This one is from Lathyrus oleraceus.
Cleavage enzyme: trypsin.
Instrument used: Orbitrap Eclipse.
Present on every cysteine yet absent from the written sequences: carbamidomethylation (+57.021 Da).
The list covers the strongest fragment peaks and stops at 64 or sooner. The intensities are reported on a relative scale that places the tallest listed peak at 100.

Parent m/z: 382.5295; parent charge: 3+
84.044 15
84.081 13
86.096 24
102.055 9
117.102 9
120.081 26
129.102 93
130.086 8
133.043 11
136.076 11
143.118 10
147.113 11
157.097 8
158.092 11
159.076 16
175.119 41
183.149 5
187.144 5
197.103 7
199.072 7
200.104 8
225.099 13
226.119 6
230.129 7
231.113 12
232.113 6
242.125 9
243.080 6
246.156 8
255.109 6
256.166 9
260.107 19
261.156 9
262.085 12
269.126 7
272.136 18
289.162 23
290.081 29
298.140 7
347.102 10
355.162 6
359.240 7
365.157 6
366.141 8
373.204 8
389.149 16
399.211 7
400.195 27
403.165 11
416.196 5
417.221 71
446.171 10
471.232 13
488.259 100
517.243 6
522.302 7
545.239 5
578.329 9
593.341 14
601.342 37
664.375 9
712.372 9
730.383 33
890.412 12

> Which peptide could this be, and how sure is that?
GVVCELAQNR
Match probability: 0.99

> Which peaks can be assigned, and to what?
84.044	immonium E-H2O
86.096	immonium L/I
102.055	immonium E
129.102	a(2)+
133.043	immonium C(cam)
157.097	b(2)+
158.092	y(1)-NH3+
175.119	y(1)+
200.104	internal AQ
232.113	internal VC-CO
256.166	b(3)+
260.107	internal VC
262.085	internal CE-CO
272.136	y(2)-NH3+
289.162	y(2)+
290.081	internal CE
389.149	internal VCE
399.211	y(3)-H2O+
400.195	y(3)-NH3+
403.165	internal CEL
416.196	b(4)+
417.221	y(3)+
471.232	y(4)-NH3+
488.259	y(4)+
517.243	a(5)+
545.239	b(5)+
601.342	y(5)+
712.372	y(6)-H2O+
730.383	y(6)+
890.412	y(7)+

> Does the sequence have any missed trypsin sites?
Missed sites: 0.